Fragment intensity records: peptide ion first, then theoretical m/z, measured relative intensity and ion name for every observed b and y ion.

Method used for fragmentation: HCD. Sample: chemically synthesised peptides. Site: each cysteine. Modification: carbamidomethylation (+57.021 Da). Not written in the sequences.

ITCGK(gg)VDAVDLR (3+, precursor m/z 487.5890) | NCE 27
mz=175.119 | y=11 | label=y1+;
mz=215.139 | y=49 | label=b2+;
mz=287.171 | y=2 | label=y5++;
mz=288.203 | y=78 | label=y2+;
mz=337.668 | y=5 | label=b5++;
mz=394.219 | y=4 | label=y7++;
mz=403.230 | y=44 | label=y3+;
mz=432.191 | y=3 | label=b4+;
mz=444.716 | y=5 | label=b7++;
mz=480.234 | y=3 | label=b8++;
mz=502.298 | y=41 | label=y4+;
mz=515.288 | y=9 | label=y8++;
mz=543.799 | y=13 | label=y9++;
mz=573.336 | y=55 | label=y5+;
mz=623.814 | y=62 | label=y10++;
mz=674.329 | y=86 | label=b5+;
mz=688.362 | y=100 | label=y6+;
mz=773.397 | y=5 | label=b6+;
mz=787.431 | y=45 | label=y7+;
mz=888.424 | y=3 | label=b7+;
mz=959.461 | y=8 | label=b8+;
mz=1029.569 | y=3 | label=y8+;
mz=1086.590 | y=11 | label=y9+

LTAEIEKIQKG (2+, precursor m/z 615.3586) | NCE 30
mz=204.134 | y=50 | label=y2+;
mz=215.139 | y=67 | label=b2+;
mz=332.193 | y=17 | label=y3+;
mz=408.253 | y=11 | label=y7++;
mz=415.219 | y=39 | label=b4+;
mz=445.277 | y=11 | label=y4+;
mz=472.774 | y=11 | label=y8++;
mz=508.293 | y=100 | label=y9++;
mz=528.303 | y=11 | label=b5+;
mz=558.817 | y=94 | label=y10++;
mz=573.372 | y=22 | label=y5+;
mz=702.414 | y=67 | label=y6+;
mz=785.440 | y=11 | label=b7+;
mz=815.499 | y=50 | label=y7+;
mz=898.524 | y=17 | label=b8+;
mz=944.541 | y=44 | label=y8+;
mz=1015.578 | y=89 | label=y9+;
mz=1026.583 | y=33 | label=b9+;
mz=1116.626 | y=17 | label=y10+

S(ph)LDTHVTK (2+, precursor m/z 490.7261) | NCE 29
mz=147.113 | y=62 | label=y1+;
mz=248.160 | y=45 | label=y2+;
mz=347.229 | y=24 | label=y3+;
mz=350.685 | y=13 | label=y6++;
mz=407.227 | y=12 | label=y7++;
mz=484.288 | y=16 | label=y4+;
mz=585.336 | y=56 | label=y5+;
mz=700.362 | y=100 | label=y6+;
mz=813.446 | y=11 | label=y7+

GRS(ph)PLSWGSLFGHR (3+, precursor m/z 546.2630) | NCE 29
mz=156.593 | y=1 | label=y2++;
mz=175.119 | y=12 | label=y1+;
mz=185.103 | y=4 | label=y3++;
mz=214.130 | y=2 | label=b2+;
mz=258.638 | y=14 | label=y4++;
mz=312.178 | y=5 | label=y2+;
mz=315.180 | y=10 | label=y5++;
mz=339.652 | y=5 | label=b6++;
mz=358.696 | y=10 | label=y6++;
mz=369.199 | y=51 | label=y3+;
mz=381.128 | y=15 | label=b3+;
mz=387.206 | y=13 | label=y7++;
mz=432.692 | y=2 | label=b7++;
mz=461.203 | y=2 | label=b8++;
mz=480.246 | y=16 | label=y8++;
mz=504.719 | y=5 | label=b9++;
mz=516.268 | y=100 | label=y4+;
mz=523.762 | y=8 | label=y9++;
mz=561.261 | y=2 | label=b10++;
mz=591.265 | y=23 | label=b5+;
mz=628.830 | y=5 | label=y11++;
mz=629.352 | y=32 | label=y5+;
mz=678.297 | y=4 | label=b6+;
mz=716.384 | y=35 | label=y6+;
mz=773.405 | y=80 | label=y7+;
mz=864.376 | y=3 | label=b7+;
mz=921.398 | y=9 | label=b8+;
mz=959.485 | y=12 | label=y8+;
mz=1008.430 | y=9 | label=b9+;
mz=1046.517 | y=6 | label=y9+;
mz=1121.514 | y=4 | label=b10+

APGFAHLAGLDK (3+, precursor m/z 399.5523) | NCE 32
mz=147.113 | y=100 | label=y1+;
mz=169.097 | y=12 | label=b2+;
mz=226.119 | y=16 | label=b3+;
mz=262.140 | y=53 | label=y2+;
mz=291.145 | y=1 | label=b6++;
mz=308.687 | y=1 | label=y6++;
mz=347.687 | y=7 | label=b7++;
mz=373.187 | y=18 | label=b4+;
mz=375.224 | y=8 | label=y3+;
mz=377.216 | y=27 | label=y7++;
mz=412.735 | y=13 | label=y8++;
mz=432.245 | y=30 | label=y4+;
mz=486.269 | y=7 | label=y9++;
mz=503.282 | y=52 | label=y5+;
mz=514.780 | y=33 | label=y10++;
mz=563.306 | y=7 | label=y11++;
mz=581.283 | y=4 | label=b6+;
mz=616.366 | y=29 | label=y6+;
mz=694.367 | y=3 | label=b7+;
mz=753.425 | y=12 | label=y7+;
mz=824.462 | y=8 | label=y8+;
mz=1028.552 | y=2 | label=y10+

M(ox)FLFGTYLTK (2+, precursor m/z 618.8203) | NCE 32
mz=147.113 | y=8 | label=y1+;
mz=248.160 | y=20 | label=y2+;
mz=295.111 | y=59 | label=b2+;
mz=361.245 | y=18 | label=y3+;
mz=408.195 | y=62 | label=b3+;
mz=524.308 | y=9 | label=y4+;
mz=625.356 | y=7 | label=y5+;
mz=682.377 | y=48 | label=y6+;
mz=829.445 | y=100 | label=y7+;
mz=942.529 | y=62 | label=y8+;
mz=1089.598 | y=13 | label=y9+

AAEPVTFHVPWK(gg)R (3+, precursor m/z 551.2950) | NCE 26
mz=143.081 | y=21 | label=b2+;
mz=175.119 | y=2 | label=y1+;
mz=272.124 | y=10 | label=b3+;
mz=350.698 | y=5 | label=y4++;
mz=417.257 | y=2 | label=y2+;
mz=468.762 | y=2 | label=y6++;
mz=542.296 | y=7 | label=y7++;
mz=592.820 | y=15 | label=y8++;
mz=642.354 | y=7 | label=y9++;
mz=690.880 | y=100 | label=y10++;
mz=700.389 | y=21 | label=y4+;
mz=755.402 | y=18 | label=y11++;
mz=790.920 | y=6 | label=y12++;
mz=799.457 | y=4 | label=y5+;
mz=936.516 | y=2 | label=y6+

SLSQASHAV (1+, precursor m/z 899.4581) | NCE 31
mz=201.123 | y=16 | label=b2+;
mz=288.155 | y=3 | label=b3+;
mz=326.182 | y=100 | label=y3+;
mz=413.214 | y=56 | label=y4+;
mz=416.214 | y=6 | label=b4+;
mz=484.251 | y=28 | label=y5+;
mz=487.251 | y=18 | label=b5+;
mz=574.283 | y=13 | label=b6+;
mz=612.310 | y=10 | label=y6+;
mz=699.342 | y=25 | label=y7+;
mz=711.342 | y=66 | label=b7+;
mz=782.379 | y=83 | label=b8+

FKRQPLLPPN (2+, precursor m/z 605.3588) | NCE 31
mz=133.061 | y=7 | label=y1+;
mz=230.114 | y=21 | label=y2+;
mz=327.166 | y=100 | label=y3+;
mz=432.272 | y=3 | label=b3+;
mz=442.279 | y=4 | label=b7++;
mz=490.806 | y=18 | label=b8++;
mz=539.332 | y=2 | label=b9++;
mz=560.330 | y=4 | label=b4+;
mz=657.383 | y=2 | label=b5+;
mz=770.467 | y=7 | label=b6+;
mz=883.551 | y=94 | label=b7+

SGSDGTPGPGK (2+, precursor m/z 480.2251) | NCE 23
mz=145.061 | y=26 | label=b2+;
mz=147.113 | y=5 | label=y1+;
mz=204.134 | y=4 | label=y2+;
mz=232.093 | y=17 | label=b3+;
mz=301.187 | y=9 | label=y3+;
mz=347.120 | y=19 | label=b4+;
mz=358.208 | y=7 | label=y4+;
mz=404.141 | y=3 | label=b5+;
mz=408.198 | y=28 | label=y9++;
mz=436.709 | y=6 | label=y10++;
mz=455.261 | y=100 | label=y5+;
mz=505.189 | y=19 | label=b6+;
mz=556.309 | y=12 | label=y6+;
mz=613.330 | y=41 | label=y7+;
mz=659.263 | y=2 | label=b8+;
mz=728.357 | y=34 | label=y8+;
mz=813.337 | y=2 | label=b10+;
mz=815.389 | y=30 | label=y9+;
mz=872.411 | y=6 | label=y10+

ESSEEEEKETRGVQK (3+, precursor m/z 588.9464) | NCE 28
mz=147.113 | y=12 | label=y1+;
mz=217.082 | y=18 | label=b2+;
mz=344.709 | y=28 | label=y6++;
mz=409.230 | y=2 | label=y7++;
mz=431.261 | y=1 | label=y4+;
mz=473.277 | y=14 | label=y8++;
mz=537.799 | y=18 | label=y9++;
mz=602.320 | y=31 | label=y10++;
mz=666.841 | y=54 | label=y11++;
mz=731.363 | y=32 | label=y12++;
mz=745.834 | y=6 | label=b13++;
mz=774.879 | y=100 | label=y13++;
mz=809.863 | y=21 | label=b14++;
mz=817.453 | y=2 | label=y7+;
mz=818.395 | y=35 | label=y14++;
mz=945.548 | y=1 | label=y8+

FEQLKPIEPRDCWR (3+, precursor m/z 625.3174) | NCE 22
mz=445.208 | y=100 | label=y6++;
mz=614.798 | y=60 | label=y9++;
mz=678.846 | y=20 | label=y10++;
mz=735.388 | y=20 | label=y11++;
mz=985.535 | y=20 | label=b8+

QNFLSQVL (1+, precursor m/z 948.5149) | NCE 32
mz=132.102 | y=3 | label=y1+;
mz=231.170 | y=3 | label=y2+;
mz=243.109 | y=57 | label=b2+;
mz=359.229 | y=2 | label=y3+;
mz=390.177 | y=100 | label=b3+;
mz=503.261 | y=18 | label=b4+;
mz=590.293 | y=10 | label=b5+;
mz=718.352 | y=8 | label=b6+;
mz=817.420 | y=6 | label=b7+

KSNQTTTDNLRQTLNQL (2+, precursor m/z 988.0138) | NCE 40
mz=132.102 | y=8 | label=y1+;
mz=216.134 | y=37 | label=b2+;
mz=260.160 | y=16 | label=y2+;
mz=330.177 | y=61 | label=b3+;
mz=374.203 | y=10 | label=y3+;
mz=458.236 | y=22 | label=b4+;
mz=559.283 | y=14 | label=b5+;
mz=630.321 | y=10 | label=b11++;
mz=660.331 | y=6 | label=b6+;
mz=744.874 | y=12 | label=b13++;
mz=759.400 | y=8 | label=y13++;
mz=801.416 | y=8 | label=b14++;
mz=858.437 | y=10 | label=b15++;
mz=872.495 | y=39 | label=y7+;
mz=876.406 | y=10 | label=b8+;
mz=985.579 | y=22 | label=y8+;
mz=990.449 | y=6 | label=b9+;
mz=1099.622 | y=100 | label=y9+;
mz=1214.649 | y=35 | label=y10+;
mz=1259.634 | y=14 | label=b11+;
mz=1315.696 | y=31 | label=y11+;
mz=1416.744 | y=33 | label=y12+;
mz=1517.792 | y=14 | label=y13+